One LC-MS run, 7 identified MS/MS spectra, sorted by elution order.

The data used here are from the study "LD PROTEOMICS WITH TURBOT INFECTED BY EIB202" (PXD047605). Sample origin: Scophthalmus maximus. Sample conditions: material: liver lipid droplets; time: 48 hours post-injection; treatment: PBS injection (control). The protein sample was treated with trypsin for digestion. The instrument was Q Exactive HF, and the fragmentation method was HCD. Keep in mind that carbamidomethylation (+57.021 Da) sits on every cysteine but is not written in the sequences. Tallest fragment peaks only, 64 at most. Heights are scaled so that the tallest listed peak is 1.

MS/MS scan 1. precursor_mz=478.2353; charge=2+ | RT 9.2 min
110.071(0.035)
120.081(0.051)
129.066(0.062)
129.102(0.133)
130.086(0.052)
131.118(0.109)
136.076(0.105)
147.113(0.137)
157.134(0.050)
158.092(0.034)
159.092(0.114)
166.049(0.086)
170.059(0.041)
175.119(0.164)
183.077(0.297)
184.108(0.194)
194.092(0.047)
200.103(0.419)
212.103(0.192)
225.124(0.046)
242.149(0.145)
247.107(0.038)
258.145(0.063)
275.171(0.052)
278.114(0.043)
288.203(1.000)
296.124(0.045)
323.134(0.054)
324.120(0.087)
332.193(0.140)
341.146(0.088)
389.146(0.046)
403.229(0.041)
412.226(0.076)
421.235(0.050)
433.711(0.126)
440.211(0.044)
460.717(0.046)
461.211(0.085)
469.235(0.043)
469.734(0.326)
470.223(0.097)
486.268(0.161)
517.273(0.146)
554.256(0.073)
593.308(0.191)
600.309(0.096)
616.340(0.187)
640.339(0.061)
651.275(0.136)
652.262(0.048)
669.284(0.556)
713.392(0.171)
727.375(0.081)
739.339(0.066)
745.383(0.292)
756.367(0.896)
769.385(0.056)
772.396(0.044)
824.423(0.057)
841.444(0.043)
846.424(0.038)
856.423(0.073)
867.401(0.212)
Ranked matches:
  AQYNFGQK (confidence 0.99)
Backbone bonds with an ion: 5 of 7 | Order not shown by the fragments: A1-Q2, N4-F5
Annotated peaks: 120.081 = imm(F) | 129.102 = y1-18 | 130.086 = y1-17 | 136.076 = imm(Y) | 147.113 = y1 | 183.077 = b2-17 | 200.103 = b2 | 258.145 = y2-17 | 275.171 = y2 | 332.193 = y3 | 469.235 = precursor-18(2+) | 593.308 = y5 | 739.339 = y6-17 | 756.367 = y6 | 867.401 = y7-17

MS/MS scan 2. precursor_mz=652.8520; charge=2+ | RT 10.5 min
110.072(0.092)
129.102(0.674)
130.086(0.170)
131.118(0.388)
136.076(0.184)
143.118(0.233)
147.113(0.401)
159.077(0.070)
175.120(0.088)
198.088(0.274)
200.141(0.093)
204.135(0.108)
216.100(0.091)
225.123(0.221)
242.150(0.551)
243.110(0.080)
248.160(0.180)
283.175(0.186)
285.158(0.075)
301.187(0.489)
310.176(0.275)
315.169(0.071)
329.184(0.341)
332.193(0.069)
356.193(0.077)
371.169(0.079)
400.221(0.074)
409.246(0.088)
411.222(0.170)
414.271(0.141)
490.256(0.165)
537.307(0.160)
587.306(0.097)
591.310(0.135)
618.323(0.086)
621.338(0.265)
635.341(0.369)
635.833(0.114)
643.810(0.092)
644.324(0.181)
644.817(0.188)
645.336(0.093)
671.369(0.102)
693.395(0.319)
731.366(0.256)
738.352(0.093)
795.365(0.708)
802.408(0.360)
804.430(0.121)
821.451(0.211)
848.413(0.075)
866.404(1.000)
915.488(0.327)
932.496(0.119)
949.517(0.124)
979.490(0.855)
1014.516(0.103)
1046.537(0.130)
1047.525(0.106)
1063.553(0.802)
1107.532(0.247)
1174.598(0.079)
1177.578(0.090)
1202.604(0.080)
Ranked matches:
  LQNQQGVQVYK (confidence 0.99)
Backbone bonds with an ion: 8 of 10 | Order not shown by the fragments: L1-Q2, G6-V7
Annotated peaks: 129.102 = y1-18 | 130.086 = y1-17 | 136.076 = imm(Y) | 147.113 = y1 | 225.123 = b2-17 | 242.150 = b2 | 285.158 = int QGV | 310.176 = y2 | 356.193 = b3 | 371.169 = int QNQ | 409.246 = y3 | 537.307 = y4 | 693.395 = y6 | 804.430 = y7-17 | 821.451 = y7 | 949.517 = y8 | 1046.537 = y9-17 | 1063.553 = y9 | 1174.598 = y10-17

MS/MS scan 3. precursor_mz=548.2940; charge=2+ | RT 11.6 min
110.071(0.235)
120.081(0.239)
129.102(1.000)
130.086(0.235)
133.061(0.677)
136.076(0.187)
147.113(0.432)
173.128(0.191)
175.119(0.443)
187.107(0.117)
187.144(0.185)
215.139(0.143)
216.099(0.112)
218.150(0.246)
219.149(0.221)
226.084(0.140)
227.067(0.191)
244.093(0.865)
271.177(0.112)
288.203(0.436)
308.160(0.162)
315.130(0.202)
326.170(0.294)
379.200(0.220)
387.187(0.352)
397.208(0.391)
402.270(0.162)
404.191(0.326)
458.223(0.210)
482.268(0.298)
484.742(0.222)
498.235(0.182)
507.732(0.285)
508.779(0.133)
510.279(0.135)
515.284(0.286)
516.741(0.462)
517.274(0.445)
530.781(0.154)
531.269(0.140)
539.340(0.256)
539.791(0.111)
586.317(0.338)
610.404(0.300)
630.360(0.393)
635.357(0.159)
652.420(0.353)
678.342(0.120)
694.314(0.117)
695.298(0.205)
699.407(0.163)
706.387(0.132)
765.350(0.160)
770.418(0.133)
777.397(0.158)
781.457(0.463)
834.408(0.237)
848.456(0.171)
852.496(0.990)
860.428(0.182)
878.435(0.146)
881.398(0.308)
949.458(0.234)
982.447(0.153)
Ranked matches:
  DQAELHALAK (confidence 0.99)
Backbone bonds with an ion: 7 of 9 | Order not shown by the fragments: D1-Q2, L5-H6
Annotated peaks: 110.071 = imm(H) | 129.102 = y1-18 | 130.086 = y1-17 | 147.113 = y1 | 216.099 = a2 | 218.150 = y2 | 226.084 = b2-18 | 227.067 = b2-17 | 244.093 = b2 | 315.130 = b3 | 402.270 = y4 | 482.268 = y9-17(2+) | 652.420 = y6 | 694.314 = b6 | 765.350 = b7 | 781.457 = y7 | 852.496 = y8 | 860.428 = b8-18 | 878.435 = b8

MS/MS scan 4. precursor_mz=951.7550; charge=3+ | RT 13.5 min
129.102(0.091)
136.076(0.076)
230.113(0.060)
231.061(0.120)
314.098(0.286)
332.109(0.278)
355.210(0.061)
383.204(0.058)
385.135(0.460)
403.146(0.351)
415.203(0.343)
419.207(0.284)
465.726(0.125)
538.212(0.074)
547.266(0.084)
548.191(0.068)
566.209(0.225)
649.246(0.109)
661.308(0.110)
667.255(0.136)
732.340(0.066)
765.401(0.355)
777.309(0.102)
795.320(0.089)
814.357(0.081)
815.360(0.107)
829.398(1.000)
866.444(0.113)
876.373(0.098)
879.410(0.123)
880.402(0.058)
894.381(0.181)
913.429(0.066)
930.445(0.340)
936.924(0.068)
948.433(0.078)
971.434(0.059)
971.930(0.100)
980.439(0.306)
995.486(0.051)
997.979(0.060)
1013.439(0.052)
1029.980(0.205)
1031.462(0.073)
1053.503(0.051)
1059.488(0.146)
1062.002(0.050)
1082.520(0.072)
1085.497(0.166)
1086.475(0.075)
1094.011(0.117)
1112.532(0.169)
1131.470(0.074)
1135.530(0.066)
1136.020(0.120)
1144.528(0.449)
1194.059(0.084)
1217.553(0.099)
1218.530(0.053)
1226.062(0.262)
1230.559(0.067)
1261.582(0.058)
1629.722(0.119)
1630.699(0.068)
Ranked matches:
  DDTAYTQVSDKPEEQSETPANQPM(ox)R (confidence 0.99)
Backbone bonds with an ion: 17 of 24 | Order not shown by the fragments: P12-S16, P23-R25
Annotated peaks: 136.076 = imm(Y) | 230.113 = int TQ | 231.061 = b2 | 314.098 = b3-18 | 332.109 = b3 | 355.210 = y3-64 | 383.204 = y7-64(2+) | 385.135 = b4-18 | 403.146 = b4 | 415.203 = y7(2+) | 419.207 = y3 | 465.726 = y8(2+) | 538.212 = a5 | 547.266 = y4 | 566.209 = b5 | 649.246 = b6-18 | 661.308 = y5 | 667.255 = b6 | 732.340 = y6 | 765.401 = y7-64 | 777.309 = b7-18 | 795.320 = b7 | 815.360 = y14(2+) | 829.398 = y7 | 866.444 = y8-64 | 876.373 = b8-18 | 879.410 = y15(2+) | 894.381 = b8 | 930.445 = y8 | 936.924 = y16(2+) | 971.434 = y17-18(2+) | 971.930 = y17-17(2+) | 980.439 = y17(2+) | 995.486 = y9-64 | 997.979 = y18-64(2+) | 1029.980 = y18(2+) | 1059.488 = y9 | 1062.002 = y19-64(2+) | 1082.520 = y10-64 | 1085.497 = y19-17(2+) | 1094.011 = y19(2+) | 1112.532 = y20-64(2+) | 1135.530 = y20-18(2+) | 1136.020 = y20-17(2+) | 1144.528 = y20(2+) | 1194.059 = y21-64(2+) | 1217.553 = y21-17(2+) | 1226.062 = y21(2+) | 1261.582 = y22(2+) | 1629.722 = y14

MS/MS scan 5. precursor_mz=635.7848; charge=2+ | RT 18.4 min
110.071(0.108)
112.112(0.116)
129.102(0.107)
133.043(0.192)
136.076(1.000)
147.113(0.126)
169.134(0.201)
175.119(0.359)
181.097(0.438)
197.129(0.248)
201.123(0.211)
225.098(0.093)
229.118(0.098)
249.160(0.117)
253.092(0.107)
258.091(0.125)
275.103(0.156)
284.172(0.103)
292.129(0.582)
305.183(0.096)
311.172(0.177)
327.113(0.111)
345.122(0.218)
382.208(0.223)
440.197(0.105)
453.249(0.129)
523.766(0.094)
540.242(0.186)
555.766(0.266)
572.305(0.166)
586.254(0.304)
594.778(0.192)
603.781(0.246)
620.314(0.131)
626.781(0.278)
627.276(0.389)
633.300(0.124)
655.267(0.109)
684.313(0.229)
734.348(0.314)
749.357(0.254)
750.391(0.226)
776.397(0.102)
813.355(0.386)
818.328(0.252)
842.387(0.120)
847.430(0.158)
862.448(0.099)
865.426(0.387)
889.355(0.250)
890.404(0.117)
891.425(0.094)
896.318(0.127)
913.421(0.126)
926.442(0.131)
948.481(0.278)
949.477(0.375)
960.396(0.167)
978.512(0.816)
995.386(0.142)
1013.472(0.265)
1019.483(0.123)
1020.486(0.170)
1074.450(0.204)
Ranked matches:
  CPSLEQYAM(ox)R (confidence 0.99)
Backbone bonds with an ion: 6 of 9 | Order not shown by the fragments: Q6-M9
Annotated peaks: 133.043 = a1 | 136.076 = imm(Y) | 175.119 = y1 | 258.091 = b2 | 327.113 = b3-18 | 345.122 = b3 | 440.197 = b4-18 | 523.766 = y9-64(2+) | 555.766 = y9(2+) | 603.781 = precursor-64(2+) | 620.314 = y5-64 | 626.781 = precursor-18(2+) | 684.313 = y5 | 749.357 = y6-64 | 813.355 = y6 | 926.442 = y7 | 949.477 = y8-64 | 1013.472 = y8
Probably mixed in: NDENQDQITITGYEHK (3+), giving 147.113 = y1 | 284.172 = y2 | 633.300 = y5 | 734.348 = y6 | 847.430 = y7 | 948.481 = y8

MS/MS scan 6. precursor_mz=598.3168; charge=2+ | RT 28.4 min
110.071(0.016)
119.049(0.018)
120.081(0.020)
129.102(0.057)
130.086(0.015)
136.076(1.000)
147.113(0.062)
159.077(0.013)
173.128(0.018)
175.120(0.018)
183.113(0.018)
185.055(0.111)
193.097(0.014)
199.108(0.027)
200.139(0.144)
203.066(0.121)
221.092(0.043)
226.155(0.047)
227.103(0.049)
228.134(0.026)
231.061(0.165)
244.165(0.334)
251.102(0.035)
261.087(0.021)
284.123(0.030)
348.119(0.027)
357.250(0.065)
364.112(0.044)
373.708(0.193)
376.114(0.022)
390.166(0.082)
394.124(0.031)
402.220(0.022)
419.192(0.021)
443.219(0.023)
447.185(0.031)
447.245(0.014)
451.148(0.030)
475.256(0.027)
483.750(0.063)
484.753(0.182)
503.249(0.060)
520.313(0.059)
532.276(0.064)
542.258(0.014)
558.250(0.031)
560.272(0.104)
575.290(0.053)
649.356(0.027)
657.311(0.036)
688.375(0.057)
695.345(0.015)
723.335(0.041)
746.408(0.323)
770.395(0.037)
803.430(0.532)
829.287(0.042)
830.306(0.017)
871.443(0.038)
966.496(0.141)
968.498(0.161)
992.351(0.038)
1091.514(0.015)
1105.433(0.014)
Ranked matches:
  NLPTLVDHMR (confidence 0.90)
Backbone bonds with an ion: 7 of 9 | Order not shown by the fragments: N1-L2, H8-M9
Annotated peaks: 110.071 = imm(H) | 175.120 = y1 | 200.139 = a2 | 228.134 = b2 | 443.219 = y3 | 484.753 = y8(2+) | 558.250 = y4 | 657.311 = y5 | 770.395 = y6 | 871.443 = y7 | 968.498 = y8
Probably mixed in: DDYGPEYLPK (2+), giving 147.113 = y1 | 231.061 = b2 | 244.165 = y2 | 357.250 = y3 | 394.124 = b3 | 451.148 = b4 | 520.313 = y4 | 649.356 = y5 | 746.408 = y6 | 803.430 = y7 | 966.496 = y8

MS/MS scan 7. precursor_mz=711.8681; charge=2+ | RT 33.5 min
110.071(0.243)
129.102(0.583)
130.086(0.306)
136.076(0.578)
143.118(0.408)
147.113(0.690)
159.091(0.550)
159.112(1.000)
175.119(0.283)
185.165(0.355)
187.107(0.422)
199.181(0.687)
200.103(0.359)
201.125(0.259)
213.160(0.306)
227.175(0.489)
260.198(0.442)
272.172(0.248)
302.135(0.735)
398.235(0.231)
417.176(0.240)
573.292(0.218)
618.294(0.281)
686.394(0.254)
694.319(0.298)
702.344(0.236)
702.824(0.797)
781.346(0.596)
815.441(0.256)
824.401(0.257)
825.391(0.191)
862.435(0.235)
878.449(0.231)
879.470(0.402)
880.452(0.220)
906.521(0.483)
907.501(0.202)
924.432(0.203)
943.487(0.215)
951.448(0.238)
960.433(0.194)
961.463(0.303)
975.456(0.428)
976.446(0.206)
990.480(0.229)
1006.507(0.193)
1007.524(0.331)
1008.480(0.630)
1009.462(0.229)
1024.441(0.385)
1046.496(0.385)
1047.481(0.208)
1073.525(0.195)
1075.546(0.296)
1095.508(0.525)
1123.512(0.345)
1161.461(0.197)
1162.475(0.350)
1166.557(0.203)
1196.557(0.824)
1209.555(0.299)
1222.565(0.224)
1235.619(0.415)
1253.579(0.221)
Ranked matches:
  LLTSGGLSEENFR (confidence 0.99)
Backbone bonds with an ion: 7 of 12 | Order not shown by the fragments: G6-L7, E9-F12
Annotated peaks: 175.119 = y1 | 199.181 = a2 | 227.175 = b2 | 694.319 = y5 | 781.346 = y6 | 951.448 = y8 | 990.480 = y9-18 | 1008.480 = y9 | 1095.508 = y10 | 1196.557 = y11